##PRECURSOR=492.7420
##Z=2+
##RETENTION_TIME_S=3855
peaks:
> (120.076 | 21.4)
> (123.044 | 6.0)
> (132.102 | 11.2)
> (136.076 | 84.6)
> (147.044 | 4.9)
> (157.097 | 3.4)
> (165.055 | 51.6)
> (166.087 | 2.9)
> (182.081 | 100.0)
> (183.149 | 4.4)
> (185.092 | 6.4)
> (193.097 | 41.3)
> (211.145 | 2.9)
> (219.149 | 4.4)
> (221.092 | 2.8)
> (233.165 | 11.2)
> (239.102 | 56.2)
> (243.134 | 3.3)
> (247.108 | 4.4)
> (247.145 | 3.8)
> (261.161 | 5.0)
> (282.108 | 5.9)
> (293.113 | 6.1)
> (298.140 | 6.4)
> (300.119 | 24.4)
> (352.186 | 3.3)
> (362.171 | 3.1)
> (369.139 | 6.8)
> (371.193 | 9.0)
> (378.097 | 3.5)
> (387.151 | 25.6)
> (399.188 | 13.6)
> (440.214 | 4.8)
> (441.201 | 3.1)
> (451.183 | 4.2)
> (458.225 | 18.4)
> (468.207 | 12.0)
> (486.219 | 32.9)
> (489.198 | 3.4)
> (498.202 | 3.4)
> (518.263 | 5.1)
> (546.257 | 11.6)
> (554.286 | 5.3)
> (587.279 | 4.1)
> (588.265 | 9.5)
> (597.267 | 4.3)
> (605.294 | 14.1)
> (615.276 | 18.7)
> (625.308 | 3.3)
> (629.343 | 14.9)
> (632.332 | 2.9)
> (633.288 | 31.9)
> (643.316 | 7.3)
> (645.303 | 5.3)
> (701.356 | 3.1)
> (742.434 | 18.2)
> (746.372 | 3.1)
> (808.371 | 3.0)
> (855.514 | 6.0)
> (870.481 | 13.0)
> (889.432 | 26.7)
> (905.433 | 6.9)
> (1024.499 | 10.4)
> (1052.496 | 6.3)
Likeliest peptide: SPSDVFIGY, 95%
Chemical formula: C46H65N9O15
Error: +9.6 ppm
Matched intensity: 59%
Bonds covered: 6 of 8
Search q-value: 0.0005
Protein match: E3 ubiquitin-protein ligase RNF213 (RNF213, Q63HN8)
Protein positions: 3213-3221
Species: Homo sapiens
Neutral mass: 983.469 Da
Order taken from the database: S1-P2, S3-D4
Fragment matches:
182.08,y(1)+
239.10,y(2)+
352.19,y(3)+
185.09,b(2)+
387.15,b(4)+
486.22,b(5)+
633.29,b(6)+
746.37,b(7)+
221.09,y(2)-H2O+
369.14,b(4)-H2O+
468.21,b(5)-H2O+
615.28,b(6)-H2O+
157.10,a(2)+
458.23,a(5)+
605.29,a(6)+
219.15,internal VF-CO
233.17,internal FI-CO
247.15,internal VF
261.16,internal FI
282.11,internal PSD-H2O
300.12,internal PSD
362.17,internal DVF
399.19,internal PSDV
546.26,internal PSDVF
136.08,imm. Y

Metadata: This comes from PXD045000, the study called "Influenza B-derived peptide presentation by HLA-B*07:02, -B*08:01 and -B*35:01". Sampled organism(s): Homo sapiens. Sample details: strain: C1R.B*35:01; material: B-lymphoblastoid cells; genotype: transfected with HLA-B*35:01; treatment: uninfected; extract: HLA class I peptides immunopurified with W6/32 antibody; fraction: pool 2. Note that the peptides were measured with no protease digestion. Instrument for these spectra: Q Exactive.